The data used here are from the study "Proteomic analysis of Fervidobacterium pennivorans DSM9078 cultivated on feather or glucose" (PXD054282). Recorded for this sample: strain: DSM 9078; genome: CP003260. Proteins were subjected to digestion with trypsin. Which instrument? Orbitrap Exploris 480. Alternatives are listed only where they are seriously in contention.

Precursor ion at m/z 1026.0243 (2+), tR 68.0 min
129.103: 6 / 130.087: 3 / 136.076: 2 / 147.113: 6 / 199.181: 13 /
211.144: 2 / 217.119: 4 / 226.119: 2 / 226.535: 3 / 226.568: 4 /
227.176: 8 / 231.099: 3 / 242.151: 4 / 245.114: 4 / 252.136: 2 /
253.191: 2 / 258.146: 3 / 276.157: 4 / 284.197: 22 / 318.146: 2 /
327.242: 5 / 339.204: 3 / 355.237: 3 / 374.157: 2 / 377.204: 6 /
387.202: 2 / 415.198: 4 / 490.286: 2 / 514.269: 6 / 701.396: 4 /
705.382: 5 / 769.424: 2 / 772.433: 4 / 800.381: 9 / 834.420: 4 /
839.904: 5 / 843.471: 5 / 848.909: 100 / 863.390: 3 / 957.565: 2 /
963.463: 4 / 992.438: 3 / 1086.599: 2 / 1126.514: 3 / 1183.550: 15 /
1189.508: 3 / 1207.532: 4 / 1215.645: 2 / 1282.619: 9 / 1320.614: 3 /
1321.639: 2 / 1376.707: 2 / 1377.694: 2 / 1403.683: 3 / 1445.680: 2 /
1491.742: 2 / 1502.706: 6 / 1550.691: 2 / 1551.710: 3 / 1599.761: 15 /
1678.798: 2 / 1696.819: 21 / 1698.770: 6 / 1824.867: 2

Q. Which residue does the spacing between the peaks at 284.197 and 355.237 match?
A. The two peaks differ by 71.040; this matches alanine (A), residue mass 71.037.

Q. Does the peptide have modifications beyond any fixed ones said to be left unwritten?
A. None to report.

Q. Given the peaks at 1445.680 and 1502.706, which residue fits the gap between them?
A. Delta = 57.026; match: glycine (G) (residue mass 57.021).

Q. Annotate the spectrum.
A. 147.113 -> y(1) +K | 276.157 -> y(2) +E | 377.204 -> y(3) +T | 490.286 -> y(4) +L | 705.382 -> y(7) +GGT | 834.420 -> y(8) +E | 963.463 -> y(9) +E | 1183.550 -> y(11) +GY | 1282.619 -> y(12) +V | 1445.680 -> y(13) +Y | 1502.706 -> y(14) +G | 1599.761 -> y(15) +P | 800.381 -> y(15)^2+ | 1696.819 -> y(16) +P | 848.909 -> y(16)^2+ | 1824.867 -> y(18) +GA | 227.176 -> b(2) +LI | 284.197 -> b(3) +G | 355.237 -> b(4) +A | 769.424 -> b(8) | 1403.683 -> b(14) | 129.103 -> y(1)-18 | 130.087 -> y(1)-17 | 258.146 -> y(2)-18 | 1678.798 -> y(16)-18 | 839.904 -> y(16)-18^2+ | 199.181 -> a(2) | 327.242 -> a(4) | 226.119 -> internal GAP | 231.099 -> internal TE | 242.151 -> internal IGA | 252.136 -> internal PPG | 318.146 -> internal PGY | 339.204 -> internal IGAP | 415.198 -> internal PPGY | 514.269 -> internal PPGYV | 136.076 -> immonium Y

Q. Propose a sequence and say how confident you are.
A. LIGAPPGYVGYEEGGTLTEK (confidence 99%)

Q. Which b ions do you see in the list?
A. b2, b3, b4, b8 and b14.

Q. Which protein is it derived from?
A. ATPase with chaperone activity, ATP-binding subunit (Ferpe_0424, H9UAM1), residues 593 to 612.

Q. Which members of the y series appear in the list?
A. y1, y2, y3, y4, y7, y8, y9, y11, y12, y13, y14, y15, y16 and y18.